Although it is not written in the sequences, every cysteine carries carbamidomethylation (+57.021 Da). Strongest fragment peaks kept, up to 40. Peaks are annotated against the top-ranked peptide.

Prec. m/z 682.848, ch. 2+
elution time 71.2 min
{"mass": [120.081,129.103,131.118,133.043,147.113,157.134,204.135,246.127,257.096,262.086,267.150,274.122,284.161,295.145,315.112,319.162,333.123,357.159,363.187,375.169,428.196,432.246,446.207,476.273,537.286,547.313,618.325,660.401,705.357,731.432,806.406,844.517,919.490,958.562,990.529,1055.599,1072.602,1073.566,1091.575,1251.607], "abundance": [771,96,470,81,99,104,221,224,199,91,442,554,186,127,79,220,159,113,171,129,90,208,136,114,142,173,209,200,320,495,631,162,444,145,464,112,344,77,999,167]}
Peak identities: 147.113 is y1+ | 204.135 is y2+ | 319.162 is y3+ | 432.246 is y4+ | 618.325 is y5+ | 705.357 is y6+ | 806.406 is y7+ | 919.490 is y8+ | 990.529 is y9+ | 1091.575 is y10+ | 1251.607 is y11+ | 274.122 is b2+ | 375.169 is b3+ | 446.207 is b4+ | 129.103 is y1-H2O+ | 1073.566 is y10-H2O+ | 537.286 is y10-H2O++ | 357.159 is b3-H2O+ | 428.196 is b4-H2O+ | 246.127 is a2+ | 262.086 is internal CT | 315.112 is internal CTA-H2O | 333.123 is internal CTA | 133.043 is Imm-C(cam)
Possible identities:
- ICTALTSWLDGK [0.99]
PTMs: only the fixed ones
Chemical formula: C60H97N15O19S
Calculated mass: 1363.6806 Da
Bonds covered: 11 of 11
Organism: Danio rerio
Neutral mass: 1363.681 Da
Termini: one end was not made by the enzyme
Stretches of unproven order: none

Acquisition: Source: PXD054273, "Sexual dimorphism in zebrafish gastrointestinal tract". Species of origin: Danio rerio. Sample details: material: gastrointestinal tract. Protein cleavage by trypsin. Instrument: Q Exactive HF; fragmentation: HCD.